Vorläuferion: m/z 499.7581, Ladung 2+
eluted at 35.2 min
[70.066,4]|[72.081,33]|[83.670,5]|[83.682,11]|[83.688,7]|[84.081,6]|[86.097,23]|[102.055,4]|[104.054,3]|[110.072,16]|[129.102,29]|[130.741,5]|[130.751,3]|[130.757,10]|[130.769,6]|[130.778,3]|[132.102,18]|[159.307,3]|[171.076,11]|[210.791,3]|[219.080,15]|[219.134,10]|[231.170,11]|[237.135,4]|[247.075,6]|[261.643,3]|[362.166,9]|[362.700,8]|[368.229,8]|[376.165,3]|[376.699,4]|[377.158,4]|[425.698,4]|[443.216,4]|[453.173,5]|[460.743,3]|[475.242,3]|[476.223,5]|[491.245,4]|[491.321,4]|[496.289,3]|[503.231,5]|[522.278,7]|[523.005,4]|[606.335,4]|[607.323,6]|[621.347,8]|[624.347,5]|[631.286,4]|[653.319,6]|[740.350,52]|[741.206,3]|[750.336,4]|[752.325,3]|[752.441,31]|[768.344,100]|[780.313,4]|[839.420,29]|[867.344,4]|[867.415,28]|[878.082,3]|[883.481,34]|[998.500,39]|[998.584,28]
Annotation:
| m/z | ion |
|---|---|
| 132.10 | y1 |
| 231.17 | y2 |
| 368.23 | y3 |
| 496.29 | y4 |
| 624.35 | y5 |
| 752.44 | y6 |
| 883.48 | y7 |
| 247.08 | b2 |
| 503.23 | b4 |
| 631.29 | b5 |
| 768.34 | b6 |
| 867.42 | b7 |
| 607.32 | y5-NH3 |
| 750.34 | b6-H2O |
| 376.17 | b6-NH3++ |
| 425.70 | b7-NH3++ |
| 219.08 | a2 |
| 740.35 | a6 |
| 839.42 | a7 |
| 491.25 | prec-NH3++ |
| 237.14 | int(HV) |
| 522.28 | int(KQQH) |
| 72.08 | immonium V |
| 84.08 | immonium K-NH3 |
| 86.10 | immonium L/I |
| 104.05 | immonium M |
| 110.07 | immonium H |
Sequence: DMKQQHVI (prob. 0.99)
PTMs: none | Molecular formula: C42H71N13O13S | Error: +0.1 ppm | Matched intensity: 63% | Cleavages seen: 7 of 7 | Protein: T-complex protein 1 subunit epsilon (CCT5, P48643) | Organism: Homo sapiens | Neutral mass: 997.502 Da

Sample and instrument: The sample under study is from Homo sapiens. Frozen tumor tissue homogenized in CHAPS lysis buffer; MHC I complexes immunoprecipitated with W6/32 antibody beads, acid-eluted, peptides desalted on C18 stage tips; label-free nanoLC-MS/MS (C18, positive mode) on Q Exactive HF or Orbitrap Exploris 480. Conditions of this sample: material: lung tumor tissue; clinical group: non-small cell lung carcinoma; extract: MHC class I immunoprecipitation (W6/32), eluted peptides. Digestion: none; peptides measured without protease treatment.